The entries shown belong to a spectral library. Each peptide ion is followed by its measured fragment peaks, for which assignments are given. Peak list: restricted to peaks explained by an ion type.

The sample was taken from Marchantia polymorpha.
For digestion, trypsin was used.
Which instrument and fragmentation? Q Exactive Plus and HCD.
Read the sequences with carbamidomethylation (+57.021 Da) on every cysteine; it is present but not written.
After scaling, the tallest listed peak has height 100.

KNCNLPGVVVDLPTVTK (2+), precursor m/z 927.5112
[129.102] 18 "y1-H2O"
[130.085] 3 "y1-NH3"
[147.112] 8 "y1"
[181.096] 6 "int. PT-H2O"
[199.106] 3 "int. PT"
[226.117] 3 "b2-NH3"
[230.148] 3 "y2-H2O"
[243.146] 4 "b2"
[248.160] 17 "y2"
[275.080] 12 "int. NC"
[280.164] 4 "int. PTV-H2O"
[298.174] 3 "int. PTV"
[347.227] 7 "y3"
[388.165] 6 "int. CNL"
[389.122] 7 "int. NCN"
[399.222] 4 "int. PTVT"
[403.174] 4 "b3"
[500.190] 11 "b4-NH3"
[502.206] 10 "int. NCNL"
[517.215] 4 "b4"
[527.315] 3 "y5-H2O"
[545.327] 40 "y5"
[567.313] 6 "int. PGVVVD"
[598.808] 6 "b11²⁺"
[602.308] 10 "a5"
[612.289] 2 "b5-H2O"
[613.275] 26 "b5-NH3"
[630.301] 39 "b5"
[655.346] 3 "b12²⁺"
[658.411] 32 "y6"
[727.347] 3 "b6"
[773.440] 10 "y7"
[872.508] 9 "y8"
[883.442] 12 "b8"
[918.502] 8 "precursor-H2O²⁺"
[918.998] 21 "precursor-NH3²⁺"
[971.574] 14 "y9"
[982.510] 9 "b9"
[1081.577] 6 "b10"
[1127.667] 6 "y11"
[1196.602] 21 "b11"
[1206.700] 3 "y12-H2O"
[1224.715] 100 "y12"
[1292.655] 2 "b12-NH3"
[1309.690] 19 "b12"
[1337.802] 7 "y13"
[1451.844] 5 "y14"
[1507.780] 2 "b14"
[1606.875] 5 "b15"
[1611.889] 5 "y15"
Reliability: secure